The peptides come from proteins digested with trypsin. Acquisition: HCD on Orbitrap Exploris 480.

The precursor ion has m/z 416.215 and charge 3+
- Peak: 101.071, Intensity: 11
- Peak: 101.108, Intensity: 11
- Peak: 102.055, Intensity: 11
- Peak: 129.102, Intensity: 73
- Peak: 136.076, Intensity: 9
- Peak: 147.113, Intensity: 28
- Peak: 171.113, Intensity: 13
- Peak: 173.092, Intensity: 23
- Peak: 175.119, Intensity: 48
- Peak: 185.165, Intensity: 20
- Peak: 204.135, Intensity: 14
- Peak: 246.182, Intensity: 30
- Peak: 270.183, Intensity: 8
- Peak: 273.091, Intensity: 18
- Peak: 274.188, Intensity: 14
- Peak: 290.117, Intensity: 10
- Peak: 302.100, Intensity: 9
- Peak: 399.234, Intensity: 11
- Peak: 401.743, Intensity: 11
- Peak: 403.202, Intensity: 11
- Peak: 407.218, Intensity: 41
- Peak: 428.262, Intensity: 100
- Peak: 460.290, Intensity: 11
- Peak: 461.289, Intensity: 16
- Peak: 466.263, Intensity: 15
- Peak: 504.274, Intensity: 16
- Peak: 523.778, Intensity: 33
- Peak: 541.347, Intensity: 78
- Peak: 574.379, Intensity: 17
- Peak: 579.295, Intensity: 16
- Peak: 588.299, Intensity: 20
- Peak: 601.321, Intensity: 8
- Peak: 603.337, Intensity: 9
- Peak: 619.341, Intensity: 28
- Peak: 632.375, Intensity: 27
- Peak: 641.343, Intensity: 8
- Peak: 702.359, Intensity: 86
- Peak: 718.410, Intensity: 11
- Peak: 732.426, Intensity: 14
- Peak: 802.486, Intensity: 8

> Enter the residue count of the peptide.
Residues: 11.

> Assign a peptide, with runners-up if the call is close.
AEDEGIKTEVR
Confidence: firm, 99%
Runners-up: none found

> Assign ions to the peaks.
101.108 -> immonium K, 102.055 -> immonium E, 173.092 -> a2, 175.119 -> y1, 274.188 -> y2, 302.100 -> int. DEG, 401.743 -> y7++, 466.263 -> y8++, 504.274 -> y4, 523.778 -> y9++, 579.295 -> y10-H2O++, 588.299 -> y10++, 632.375 -> y5, 802.486 -> y7